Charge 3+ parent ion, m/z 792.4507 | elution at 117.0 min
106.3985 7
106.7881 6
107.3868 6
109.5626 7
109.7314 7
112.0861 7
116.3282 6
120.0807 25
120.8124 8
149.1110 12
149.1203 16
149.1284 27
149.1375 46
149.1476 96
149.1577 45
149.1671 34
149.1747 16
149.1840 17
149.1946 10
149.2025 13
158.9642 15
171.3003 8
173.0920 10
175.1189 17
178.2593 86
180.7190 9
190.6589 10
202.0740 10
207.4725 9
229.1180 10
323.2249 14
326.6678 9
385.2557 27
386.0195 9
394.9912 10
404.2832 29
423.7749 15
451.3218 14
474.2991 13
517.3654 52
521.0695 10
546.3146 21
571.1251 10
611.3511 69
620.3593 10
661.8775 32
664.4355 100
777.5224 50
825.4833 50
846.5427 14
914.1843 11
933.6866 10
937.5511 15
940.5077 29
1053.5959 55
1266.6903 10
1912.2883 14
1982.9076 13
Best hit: (tmtpro)-VLFIC(cam)TANVIDTIPEPLR - secure
Monoisotopic mass: 2374.3255 Da | Mass error: +2.0 ppm | Explained intensity: 42% | Bond coverage: 11 of 17
Fragment assignments:
- 175.1189: y1
- 385.2557: y3
- 611.3511: y5
- 825.4833: y7
- 940.5077: y8
- 1053.5959: y9
- 404.2832: b1
- 517.3654: b2
- 664.4355: b3
- 777.5224: b4
- 937.5511: b5
- 173.0920: internal-TA
- 229.1180: internal-ID
- 112.0861: R-NH3 immonium
- 120.0807: F immonium

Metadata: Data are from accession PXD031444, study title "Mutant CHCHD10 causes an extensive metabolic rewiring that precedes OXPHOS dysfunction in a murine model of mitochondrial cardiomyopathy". Biological source: Mus musculus. The sample: material: heart. The enzyme used for digestion was trypsin. Fragmentation was carried out by HCD, with Orbitrap Fusion Lumos as the instrument.